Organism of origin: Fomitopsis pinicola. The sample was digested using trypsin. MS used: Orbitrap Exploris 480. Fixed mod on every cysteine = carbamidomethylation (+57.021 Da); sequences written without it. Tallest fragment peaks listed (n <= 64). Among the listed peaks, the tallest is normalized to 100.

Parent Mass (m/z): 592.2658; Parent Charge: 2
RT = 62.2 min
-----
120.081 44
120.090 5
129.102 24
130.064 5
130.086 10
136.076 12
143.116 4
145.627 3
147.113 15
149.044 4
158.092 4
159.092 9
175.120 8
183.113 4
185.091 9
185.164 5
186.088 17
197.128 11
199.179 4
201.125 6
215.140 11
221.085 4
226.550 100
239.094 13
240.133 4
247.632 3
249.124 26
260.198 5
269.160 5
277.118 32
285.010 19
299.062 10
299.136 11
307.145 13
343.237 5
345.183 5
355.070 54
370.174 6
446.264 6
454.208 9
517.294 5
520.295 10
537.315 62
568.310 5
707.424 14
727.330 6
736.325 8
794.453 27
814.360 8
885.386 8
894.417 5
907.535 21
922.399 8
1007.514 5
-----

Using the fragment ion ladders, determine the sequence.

The neutral mass is 1182.517 Da for the 2+ precursor at m/z 592.2658.

Here is the y series, read from the C-terminus and starting from water plus a proton (19.018):
y1 147.113: +128.095 = K
y2 307.145: +160.032 = C(+57.02)
y3 454.208: +147.063 = F
y5 727.330: +273.122 = possibly C(+57.02) + L/I, or S + W (order not shown)
y6 814.360: +87.030 = S
y7 885.386: +71.026 = A
Subtract the last y ion from the whole peptide (MH+): 298.14 = an unassigned stretch

b series (read from the N-terminus; start 1.007, a proton):
b2 185.091: +184.084 = possibly P + S (order not shown)
b3 299.136: +114.045 = N
b4 370.174: +71.038 = A

Together the steps give {184.084}NAS{273.122}FCK, with each open stretch written as its mass.

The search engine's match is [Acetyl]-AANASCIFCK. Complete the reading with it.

[Acetyl]-AA accounts for the 184.084 gap (calc. 184.085).
C[Carbamidomethyl]I accounts for the 273.122 gap (calc. 273.115).
Calculated mass 1182.516 Da; observed 1182.517 Da.

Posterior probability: 99%
Peak identities: 147.113 -> y_1, 307.145 -> y_2, 454.208 -> y_3, 727.330 -> y_5, 814.360 -> y_6, 885.386 -> y_7, 185.091 -> b_2, 299.136 -> b_3, 370.174 -> b_4, 129.102 -> y_1-H2O, 130.086 -> y_1-NH3, 120.081 -> imm. F